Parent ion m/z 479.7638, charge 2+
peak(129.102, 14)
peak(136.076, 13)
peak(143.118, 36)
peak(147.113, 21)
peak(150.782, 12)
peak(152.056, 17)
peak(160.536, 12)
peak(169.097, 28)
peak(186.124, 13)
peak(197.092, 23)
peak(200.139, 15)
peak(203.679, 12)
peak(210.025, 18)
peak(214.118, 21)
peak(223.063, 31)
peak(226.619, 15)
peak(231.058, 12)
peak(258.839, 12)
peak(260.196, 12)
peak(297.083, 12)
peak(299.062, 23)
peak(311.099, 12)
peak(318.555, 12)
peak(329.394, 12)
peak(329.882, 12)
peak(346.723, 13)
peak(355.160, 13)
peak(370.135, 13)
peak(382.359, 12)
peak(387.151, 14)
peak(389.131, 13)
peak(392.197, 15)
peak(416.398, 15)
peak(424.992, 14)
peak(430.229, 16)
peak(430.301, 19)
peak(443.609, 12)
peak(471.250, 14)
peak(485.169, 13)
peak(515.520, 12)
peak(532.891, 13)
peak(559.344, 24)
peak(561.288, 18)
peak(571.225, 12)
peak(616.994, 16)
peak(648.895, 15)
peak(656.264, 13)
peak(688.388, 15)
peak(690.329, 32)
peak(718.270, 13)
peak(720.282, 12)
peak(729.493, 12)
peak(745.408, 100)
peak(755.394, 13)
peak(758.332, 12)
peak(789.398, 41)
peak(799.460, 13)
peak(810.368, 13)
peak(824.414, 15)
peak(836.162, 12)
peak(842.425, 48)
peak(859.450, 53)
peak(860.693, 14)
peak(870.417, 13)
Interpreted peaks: y_1 +K (147.113), y_2 +L (260.196), y_4 +AV (430.301), y_5 +E (559.344), y_6 +E (688.388), y_7 +G (745.408), y_8 +N (859.450), y_8++ (430.229), b_2 +VN (214.118), y_1-H2O (129.102), y_8-NH3 (842.425), b_2-NH3 (197.092), a_2 (186.124), prec-NH3++ (471.250), internal-GEEA (387.151)
Peptide call: VNGEEAVLK
Estimated confidence: 99%
Not ruled out: none in contention
Molecular formula: C41H71N11O15
Cleavages seen: 7 of 8

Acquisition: The sample was obtained from Chlamydomonas reinhardtii. Recorded for this sample: material: soluble secretome of mating gametes; extract: SDS-PAGE gel slice, tryptic digest. The protease used was trypsin. The data come from Orbitrap Fusion.